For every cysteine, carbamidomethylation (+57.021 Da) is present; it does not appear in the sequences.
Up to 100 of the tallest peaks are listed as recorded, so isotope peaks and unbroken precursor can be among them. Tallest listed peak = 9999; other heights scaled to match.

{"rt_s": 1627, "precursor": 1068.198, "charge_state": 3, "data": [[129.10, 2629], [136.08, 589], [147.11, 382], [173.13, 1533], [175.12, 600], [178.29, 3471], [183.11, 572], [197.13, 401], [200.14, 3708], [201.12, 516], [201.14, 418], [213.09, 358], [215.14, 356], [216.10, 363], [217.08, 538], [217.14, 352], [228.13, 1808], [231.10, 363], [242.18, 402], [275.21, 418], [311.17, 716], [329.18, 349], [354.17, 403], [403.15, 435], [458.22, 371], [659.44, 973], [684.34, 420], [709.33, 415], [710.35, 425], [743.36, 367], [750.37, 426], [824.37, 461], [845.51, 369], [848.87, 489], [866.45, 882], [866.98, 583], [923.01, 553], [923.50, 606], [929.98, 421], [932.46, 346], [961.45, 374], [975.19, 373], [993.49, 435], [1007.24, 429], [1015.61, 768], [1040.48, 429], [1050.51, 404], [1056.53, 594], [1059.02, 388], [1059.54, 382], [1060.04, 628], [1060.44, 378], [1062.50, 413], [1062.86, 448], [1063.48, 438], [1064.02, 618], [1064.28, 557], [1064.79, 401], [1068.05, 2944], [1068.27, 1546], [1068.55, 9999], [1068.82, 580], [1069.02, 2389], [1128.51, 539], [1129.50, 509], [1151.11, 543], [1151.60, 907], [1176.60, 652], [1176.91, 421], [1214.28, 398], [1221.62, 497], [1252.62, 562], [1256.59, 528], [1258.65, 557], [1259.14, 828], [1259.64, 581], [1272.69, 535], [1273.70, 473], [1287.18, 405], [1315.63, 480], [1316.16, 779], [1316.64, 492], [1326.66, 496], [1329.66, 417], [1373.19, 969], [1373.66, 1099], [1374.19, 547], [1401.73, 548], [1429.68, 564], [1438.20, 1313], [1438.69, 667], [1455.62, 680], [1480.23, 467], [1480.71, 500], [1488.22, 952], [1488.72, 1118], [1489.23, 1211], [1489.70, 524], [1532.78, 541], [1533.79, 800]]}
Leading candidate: NLTEDNSQNQDVIAKMEEQGLADASLLKK (confidence 0.99)
Chemical formula: C133H224N38O51S
Calculated mass: 3201.5823 Da
Matched intensity: 30%
Backbone bonds with an ion: 15 of 28
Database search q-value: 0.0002
From protein: Ataxin-10 (Atxn10, P28658)
Protein positions: 424-452
Neutral mass: 3201.572 Da
Fragment ions: 129.10 = y1-H2O, 147.11 = y1, 200.14 = a2, 201.14 = a2 M+1, 228.13 = b2, 275.21 = y2, 311.17 = b3-H2O, 329.18 = b3, 458.22 = b4, 659.44 = y6, 845.51 = y8, 866.45 = y16 2+, 923.01 = y17 2+, 1015.61 = y10, 1151.11 = y21 2+, 1258.65 = y23 2+, 1259.14 = y23 2+ M+1, 1259.64 = y23 2+ M+2, 1272.69 = y12, 1273.70 = y12 M+1, 1373.19 = y25 2+, 1401.73 = y13, 1488.22 = y27 2+, 1488.72 = y27 2+ M+1, 1489.23 = y27 2+ M+2, 1532.78 = y14, 1533.79 = y14 M+1

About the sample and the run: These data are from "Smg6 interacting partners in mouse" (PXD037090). The sample derives from Mus musculus. Sample details: material: chromatoid body from testis; genotype: control (Smg6 floxed, Ngn3-Cre negative); extract: DDX4 immunoprecipitation (chromatoid body isolation). The protease here was trypsin. Peptides were fragmented with HCD and the spectra were recorded on LTQ Orbitrap Elite.